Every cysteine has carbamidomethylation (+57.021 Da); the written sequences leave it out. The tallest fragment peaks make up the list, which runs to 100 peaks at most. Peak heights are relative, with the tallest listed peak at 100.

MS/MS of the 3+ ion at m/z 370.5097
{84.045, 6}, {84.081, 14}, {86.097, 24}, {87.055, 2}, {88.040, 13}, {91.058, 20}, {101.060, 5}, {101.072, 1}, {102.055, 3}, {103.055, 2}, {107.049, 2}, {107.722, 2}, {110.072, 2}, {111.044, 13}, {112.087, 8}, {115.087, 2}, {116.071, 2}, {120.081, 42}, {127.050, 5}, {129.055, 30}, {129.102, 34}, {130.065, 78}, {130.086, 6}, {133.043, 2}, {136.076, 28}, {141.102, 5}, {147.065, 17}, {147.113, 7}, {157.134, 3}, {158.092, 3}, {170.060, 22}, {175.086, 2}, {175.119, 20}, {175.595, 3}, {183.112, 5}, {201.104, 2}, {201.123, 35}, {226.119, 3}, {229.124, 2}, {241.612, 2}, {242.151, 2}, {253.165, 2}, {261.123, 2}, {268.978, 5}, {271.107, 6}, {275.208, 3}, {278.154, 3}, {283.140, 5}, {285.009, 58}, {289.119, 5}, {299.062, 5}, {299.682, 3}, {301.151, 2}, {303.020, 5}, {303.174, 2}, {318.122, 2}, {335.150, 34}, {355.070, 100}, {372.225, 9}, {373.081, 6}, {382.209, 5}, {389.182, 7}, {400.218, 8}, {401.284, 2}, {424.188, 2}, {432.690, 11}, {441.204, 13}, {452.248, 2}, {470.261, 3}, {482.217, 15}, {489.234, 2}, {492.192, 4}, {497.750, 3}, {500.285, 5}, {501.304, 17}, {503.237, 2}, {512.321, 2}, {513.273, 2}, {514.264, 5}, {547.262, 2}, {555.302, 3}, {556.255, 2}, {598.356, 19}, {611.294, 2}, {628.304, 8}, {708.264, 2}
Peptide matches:
  DLRENFCR [almost certain]
Modifications: only the fixed ones; Cleavages seen: 6 of 7; Precursor neutral mass: 1108.507 Da; Order not fixed by the main ion series: R3-E4
Matched peaks: 84.05 -> imm E-H2O, 86.10 -> imm L/I, 87.06 -> imm N, 88.04 -> a1, 102.06 -> imm E, 112.09 -> imm R-NH3, 120.08 -> imm F, 133.04 -> imm C(cam), 158.09 -> y1-NH3, 175.12 -> y1, 201.12 -> a2, 241.61 -> y3++, 318.12 -> y2-NH3, 335.15 -> y2, 432.69 -> y6-NH3++, 441.20 -> y6++, 482.22 -> y3, 489.23 -> y7-NH3++, 497.75 -> y7++, 514.26 -> b4, 547.26 -> int. RENF, 628.30 -> b5

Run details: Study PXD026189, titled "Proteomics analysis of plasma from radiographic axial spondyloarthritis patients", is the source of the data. Organism: Homo sapiens. Enzymatic digestion was performed using trypsin. Tandem mass spectra were obtained on Q Exactive HF.